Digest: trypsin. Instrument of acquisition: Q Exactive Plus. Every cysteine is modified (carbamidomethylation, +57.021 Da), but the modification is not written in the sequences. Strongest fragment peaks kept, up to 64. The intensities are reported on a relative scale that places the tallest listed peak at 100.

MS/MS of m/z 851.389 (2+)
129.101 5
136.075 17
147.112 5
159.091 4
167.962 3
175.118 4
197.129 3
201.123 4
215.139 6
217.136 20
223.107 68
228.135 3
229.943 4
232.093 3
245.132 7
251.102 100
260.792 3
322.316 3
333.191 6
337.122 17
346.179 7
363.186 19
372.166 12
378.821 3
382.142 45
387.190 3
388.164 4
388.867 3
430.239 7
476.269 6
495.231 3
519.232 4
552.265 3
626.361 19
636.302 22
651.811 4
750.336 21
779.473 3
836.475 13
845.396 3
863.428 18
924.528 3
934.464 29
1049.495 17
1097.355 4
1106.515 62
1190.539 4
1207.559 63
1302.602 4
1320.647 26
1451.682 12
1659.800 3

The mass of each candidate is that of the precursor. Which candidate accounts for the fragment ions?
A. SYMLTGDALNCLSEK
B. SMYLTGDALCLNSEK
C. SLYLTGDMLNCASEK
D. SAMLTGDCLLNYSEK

SYMLTGDALNCLSEK, choice A. Matches among the b and y ions: 15 for A, 11 for B, 3 for C and 2 for D.

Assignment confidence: 0.90
Ion assignments:
129.101 y1-H2O
136.075 imm(Y)
147.112 y1
197.129 int LT-H2O
201.123 int LS
215.139 int LT
217.136 int ML-CO
223.107 a2
228.135 int LN
245.132 int ML
251.102 b2
346.179 int MLT
363.186 y3
382.142 b3
388.164 int LNC
476.269 y4
495.231 b4
636.302 y5
651.811 y12-H2O^2
750.336 y6
863.428 y7
934.464 y8
1049.495 y9
1106.515 y10
1190.539 y11-NH3
1207.559 y11
1320.647 y12
1451.682 y13